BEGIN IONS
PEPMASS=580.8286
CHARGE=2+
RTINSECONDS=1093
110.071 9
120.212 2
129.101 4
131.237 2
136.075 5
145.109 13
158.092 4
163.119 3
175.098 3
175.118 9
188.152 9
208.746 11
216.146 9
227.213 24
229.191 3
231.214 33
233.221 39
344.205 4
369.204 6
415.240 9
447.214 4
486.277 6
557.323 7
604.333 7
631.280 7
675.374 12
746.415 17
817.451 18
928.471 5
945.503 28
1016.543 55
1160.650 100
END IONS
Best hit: (itraq4)-AQAAAALTSGR
Estimated confidence: very strong
Not ruled out: none close
Mods: an iTRAQ 4-plex tag on the N-terminus
Chemical formula: C45[13C]3H85N16[15N]O16
Calculated mass: 1159.6431 Da
Share of listed intensity explained: 55%
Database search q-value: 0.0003
Precursor neutral mass: 1159.643 Da
Marked peaks:
  145.109 intact tag
  158.092 y1-NH3
  175.118 y1
  188.152 a1
  216.146 b1
  344.205 b2
  415.240 b3
  486.277 b4
  557.323 b5
  604.333 y6
  675.374 y7
  746.415 y8
  817.451 y9
  928.471 y10-NH3
  945.503 y10
  1160.650 precursor

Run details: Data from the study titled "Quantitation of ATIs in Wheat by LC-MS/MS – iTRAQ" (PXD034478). Organisms in this study: Triticum aestivum and Triticum turgidum subsp. durum. Sample details: material: wholemeal flour (grain); extract: total extractable protein (50% 1-propanol, Tris-HCl, DTT), tryptic peptides; itraq mix: control cultivar (114, 116) and ATI-silenced line (115, 117). Proteins were digested with trypsin. The spectra were recorded on Q Exactive HF.